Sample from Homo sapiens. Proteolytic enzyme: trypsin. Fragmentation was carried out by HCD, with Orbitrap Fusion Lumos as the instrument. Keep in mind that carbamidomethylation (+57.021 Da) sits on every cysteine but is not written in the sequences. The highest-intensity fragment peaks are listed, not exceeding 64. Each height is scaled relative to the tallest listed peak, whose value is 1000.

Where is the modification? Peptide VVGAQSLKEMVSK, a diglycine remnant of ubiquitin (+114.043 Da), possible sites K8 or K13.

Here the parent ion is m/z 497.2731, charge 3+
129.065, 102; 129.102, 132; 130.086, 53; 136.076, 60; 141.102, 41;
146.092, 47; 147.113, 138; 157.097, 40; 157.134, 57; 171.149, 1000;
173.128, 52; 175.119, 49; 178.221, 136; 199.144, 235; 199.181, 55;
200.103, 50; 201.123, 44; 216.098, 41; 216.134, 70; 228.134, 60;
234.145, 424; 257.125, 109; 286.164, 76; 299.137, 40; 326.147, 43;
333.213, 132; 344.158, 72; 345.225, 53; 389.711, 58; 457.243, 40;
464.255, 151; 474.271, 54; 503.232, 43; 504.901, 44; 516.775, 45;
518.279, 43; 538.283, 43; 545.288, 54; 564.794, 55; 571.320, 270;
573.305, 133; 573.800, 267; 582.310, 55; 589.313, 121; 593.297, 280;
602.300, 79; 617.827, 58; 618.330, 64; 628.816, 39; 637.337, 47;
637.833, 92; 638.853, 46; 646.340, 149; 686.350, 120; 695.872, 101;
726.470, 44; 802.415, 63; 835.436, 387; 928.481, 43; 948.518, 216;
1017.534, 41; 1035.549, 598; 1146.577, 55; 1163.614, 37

With the modification at K8, the peptide reads VVGAQSLK(+114.04)EMVSK. What is seen for y2+ at 234.145, y4+ at 464.255 and y5+ at 593.297 fits K8 and does not fit K13.

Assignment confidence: secure
Marked peaks: 129.065 is internal GA | 129.102 is y1-H2O+ | 130.086 is y1-NH3+ | 147.113 is y1+ | 157.097 is internal VG | 171.149 is a2+ | 173.128 is internal SL-CO | 199.144 is b2+ | 200.103 is internal AQ | 201.123 is internal SL | 216.098 is internal QS | 216.134 is y2-H2O+ | 228.134 is internal VGA | 234.145 is y2+ | 257.125 is internal GAQ | 333.213 is y3+ | 344.158 is internal GAQS | 464.255 is y4+ | 503.232 is internal K(+114.04)EM | 518.279 is y8++ | 571.320 is internal QSLK(+114.04) | 573.305 is y9-H2O++ | 573.800 is y9-NH3++ | 582.310 is y9++ | 593.297 is y5+ | 602.300 is internal K(+114.04)EMV | 617.827 is y10++ | 618.330 is y10++ 13C | 637.337 is y11-H2O++ | 646.340 is y11++ | 695.872 is y12++ | 835.436 is y6+ | 948.518 is y7+ | 1017.534 is y8-H2O+ | 1035.549 is y8+ | 1146.577 is y9-NH3+ | 1163.614 is y9+